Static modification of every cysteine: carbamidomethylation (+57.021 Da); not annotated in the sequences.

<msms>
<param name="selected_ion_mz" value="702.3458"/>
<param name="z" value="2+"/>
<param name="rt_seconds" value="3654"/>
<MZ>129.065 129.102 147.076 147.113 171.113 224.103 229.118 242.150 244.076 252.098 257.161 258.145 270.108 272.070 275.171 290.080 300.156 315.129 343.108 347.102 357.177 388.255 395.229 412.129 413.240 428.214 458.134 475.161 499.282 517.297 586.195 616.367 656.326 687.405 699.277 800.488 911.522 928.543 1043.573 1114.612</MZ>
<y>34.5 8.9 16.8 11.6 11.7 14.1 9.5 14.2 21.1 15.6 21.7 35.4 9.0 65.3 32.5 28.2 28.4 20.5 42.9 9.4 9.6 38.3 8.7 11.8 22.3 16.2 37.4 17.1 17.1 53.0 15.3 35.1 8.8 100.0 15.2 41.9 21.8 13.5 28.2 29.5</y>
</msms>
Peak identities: 129.102 -> y1-H2O; 147.113 -> y1; 171.113 -> internal AV; 229.118 -> internal VE; 242.150 -> internal QI; 257.161 -> y2-H2O; 258.145 -> y2-NH3; 272.070 -> b2-H2O; 275.171 -> y2; 290.080 -> b2; 300.156 -> internal AVE; 315.129 -> internal ADQ; 343.108 -> b3-H2O; 347.102 -> internal CAD; 357.177 -> internal DQI; 388.255 -> y3; 413.240 -> internal IAVE; 428.214 -> internal ADQI; 458.134 -> b4-H2O; 475.161 -> internal CADQ; 499.282 -> y4-H2O; 517.297 -> y4; 586.195 -> b5-H2O; 616.367 -> y5; 687.405 -> y6; 699.277 -> b6-H2O; 800.488 -> y7; 911.522 -> y8-NH3; 928.543 -> y8; 1043.573 -> y9; 1114.612 -> y10
Candidate: ECADQIAVEIQK 0.99
Modified residues: only the fixed ones | Chemical formula: C58H98N16O22S | Monoisotopic mass: 1402.6762 Da | Precursor mass error: +0.6 ppm | Intensity explained: 86% | Bond coverage: 10 of 11 | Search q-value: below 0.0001 | Observed mass: 1402.677 Da | Stretches of unproven order: E1-C2

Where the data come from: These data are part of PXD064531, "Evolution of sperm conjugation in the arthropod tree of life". Experimental condition: organism: Cuerna striata; material: spermatostyles (pooled from several males); extract: SDS-PAGE gel slice, in-gel tryptic digest; fraction: gel slice 2. Proteolytic enzyme: trypsin. The data come from Orbitrap Fusion Lumos.